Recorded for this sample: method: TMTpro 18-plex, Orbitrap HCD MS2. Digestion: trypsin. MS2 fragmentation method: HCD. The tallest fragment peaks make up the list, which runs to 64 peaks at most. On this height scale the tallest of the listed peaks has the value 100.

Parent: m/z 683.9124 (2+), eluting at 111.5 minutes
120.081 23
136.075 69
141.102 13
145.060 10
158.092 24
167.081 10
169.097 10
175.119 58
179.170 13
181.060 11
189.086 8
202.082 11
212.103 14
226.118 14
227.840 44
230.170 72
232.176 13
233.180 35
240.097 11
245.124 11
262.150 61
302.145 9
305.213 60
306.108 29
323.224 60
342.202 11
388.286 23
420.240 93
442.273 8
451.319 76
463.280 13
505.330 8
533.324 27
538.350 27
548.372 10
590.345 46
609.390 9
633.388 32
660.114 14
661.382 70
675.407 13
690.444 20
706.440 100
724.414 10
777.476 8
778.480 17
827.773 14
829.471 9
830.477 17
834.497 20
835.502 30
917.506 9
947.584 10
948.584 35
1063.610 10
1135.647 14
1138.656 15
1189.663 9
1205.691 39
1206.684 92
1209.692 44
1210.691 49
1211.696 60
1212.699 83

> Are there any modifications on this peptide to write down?
Yes. To be listed: a TMTpro tag on the N-terminus and a TMTpro tag on K8.

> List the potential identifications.
[TMTpro]-DLGAPASK[TMTpro]
How sure: confident, 99%
Runners-up: none found

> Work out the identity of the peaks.
226.12	int GAP
305.21	cleaved tag
420.24	b1
451.32	y1
505.33	a2
533.32	b2
538.35	y2
590.35	b3
609.39	y3
633.39	a4
661.38	b4
706.44	y4
777.48	y5
829.47	b6
834.50	y6
947.58	y7

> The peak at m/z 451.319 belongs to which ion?
That peak, m/z 451.319, is y1: the last residue (K), charge 1+.

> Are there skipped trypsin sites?
No.

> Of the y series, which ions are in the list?
y1, y2, y3, y4, y5, y6 and y7.

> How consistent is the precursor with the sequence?
-0.8 ppm, based on a calculated m/z of 683.9129.